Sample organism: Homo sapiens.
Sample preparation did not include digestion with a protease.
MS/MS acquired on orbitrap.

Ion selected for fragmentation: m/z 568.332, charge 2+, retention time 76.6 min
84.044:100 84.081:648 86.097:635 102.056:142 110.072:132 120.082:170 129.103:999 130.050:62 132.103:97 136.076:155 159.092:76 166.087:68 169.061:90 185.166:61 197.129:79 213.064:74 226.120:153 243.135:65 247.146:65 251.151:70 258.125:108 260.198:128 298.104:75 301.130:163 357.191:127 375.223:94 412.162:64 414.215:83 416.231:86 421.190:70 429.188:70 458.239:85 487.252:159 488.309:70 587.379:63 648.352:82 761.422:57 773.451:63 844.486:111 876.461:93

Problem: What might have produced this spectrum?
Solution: KYAWVLDKL (prob. 99%)

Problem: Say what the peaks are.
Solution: 84.081 is imm K-NH3, 86.097 is imm L/I, 136.076 is imm Y, 260.198 is y2, 357.191 is internal AWV, 844.486 is y7, 132.103 is y1, 375.223 is y3, 876.461 is b7, 648.352 is b5, 159.092 is imm W, 421.190 is internal YAW, 488.309 is y4, 773.451 is y6, 587.379 is y5, 761.422 is b6

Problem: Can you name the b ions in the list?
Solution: b5, b6 and b7.

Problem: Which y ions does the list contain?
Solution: y1, y2, y3, y4, y5, y6 and y7.

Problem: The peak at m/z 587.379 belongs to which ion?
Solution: For m/z 587.379, the assignment is y5: the last 5 residues (VLDKL), charge 1+.